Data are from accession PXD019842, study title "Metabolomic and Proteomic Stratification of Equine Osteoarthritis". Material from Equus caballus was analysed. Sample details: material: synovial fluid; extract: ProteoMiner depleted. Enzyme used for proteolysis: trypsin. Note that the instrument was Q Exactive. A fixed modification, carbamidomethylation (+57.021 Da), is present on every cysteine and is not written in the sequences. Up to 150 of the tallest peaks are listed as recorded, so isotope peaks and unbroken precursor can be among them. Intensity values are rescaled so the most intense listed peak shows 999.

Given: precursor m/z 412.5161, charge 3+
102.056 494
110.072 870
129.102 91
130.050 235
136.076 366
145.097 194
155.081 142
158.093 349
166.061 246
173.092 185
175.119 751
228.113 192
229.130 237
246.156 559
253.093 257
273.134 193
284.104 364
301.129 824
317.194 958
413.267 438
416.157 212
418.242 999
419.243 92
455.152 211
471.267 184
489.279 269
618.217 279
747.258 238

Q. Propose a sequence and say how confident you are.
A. YHDSDEATAAR
Probability: 0.99

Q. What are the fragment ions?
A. 102.056 = imm(E) | 110.072 = imm(H) | 136.076 = imm(Y) | 145.097 = AT-28 internal | 155.081 = AT-18 internal | 158.093 = y1-17 | 173.092 = AT internal | 175.119 = y1 | 229.130 = y2-17 | 246.156 = y2 | 253.093 = HD internal | 273.134 = a2 | 301.129 = b2 | 317.194 = y3 | 416.157 = b3 | 418.242 = y4 | 419.243 = y4 iso1 | 455.152 = HDSD internal | 471.267 = y5-18 | 489.279 = y5 | 618.217 = b5 | 747.258 = b6

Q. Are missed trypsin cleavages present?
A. None were missed.

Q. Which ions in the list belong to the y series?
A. y1, y2, y3, y4 and y5.

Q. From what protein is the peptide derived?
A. Deoxycytidylate deaminase (DCTD, A0A9L0R4B8), residues 211 to 221.

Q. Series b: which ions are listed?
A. b2, b3, b5 and b6.